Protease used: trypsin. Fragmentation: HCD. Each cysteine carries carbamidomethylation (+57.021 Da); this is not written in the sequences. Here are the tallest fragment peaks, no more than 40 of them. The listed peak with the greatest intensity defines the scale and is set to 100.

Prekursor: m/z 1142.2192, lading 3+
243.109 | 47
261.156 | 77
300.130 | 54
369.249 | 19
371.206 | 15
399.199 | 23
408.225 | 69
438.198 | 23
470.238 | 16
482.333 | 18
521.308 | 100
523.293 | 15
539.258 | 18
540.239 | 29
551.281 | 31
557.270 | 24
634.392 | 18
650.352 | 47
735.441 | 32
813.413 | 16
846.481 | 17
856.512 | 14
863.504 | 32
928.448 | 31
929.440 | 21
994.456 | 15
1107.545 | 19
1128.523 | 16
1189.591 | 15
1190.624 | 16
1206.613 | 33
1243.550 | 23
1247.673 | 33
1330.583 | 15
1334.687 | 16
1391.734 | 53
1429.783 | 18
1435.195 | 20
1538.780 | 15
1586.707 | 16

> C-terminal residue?
K = lysine.

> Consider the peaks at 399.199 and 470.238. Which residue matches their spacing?
The separation is 71.039, consistent with alanine (A) at residue mass 71.037.

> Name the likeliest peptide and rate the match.
NQGVASPPDQLVYDAEDSFGSGNNVQTILFNK - 99%

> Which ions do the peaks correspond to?
243.109 [b2] | 261.156 [y2] | 300.130 [b3] | 371.206 [a4] | 399.199 [b4] | 408.225 [y3] | 438.198 [int(PPDQ)] | 470.238 [b5] | 521.308 [y4] | 539.258 [b6-H2O] | 540.239 [b6-NH3] | 551.281 [int(PPDQL)] | 557.270 [b6] | 634.392 [y5] | 650.352 [int(PPDQLV)] | 735.441 [y6] | 813.413 [y15++] | 846.481 [y7-NH3] | 863.504 [y7] | 994.456 [b10] | 1107.545 [b11] | 1189.591 [b12-NH3] | 1206.613 [b12] | 1247.673 [y11] | 1391.734 [y13]

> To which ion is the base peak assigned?
The signal at m/z 521.308 is annotated y4: the last 4 residues (LFNK), charge 1+.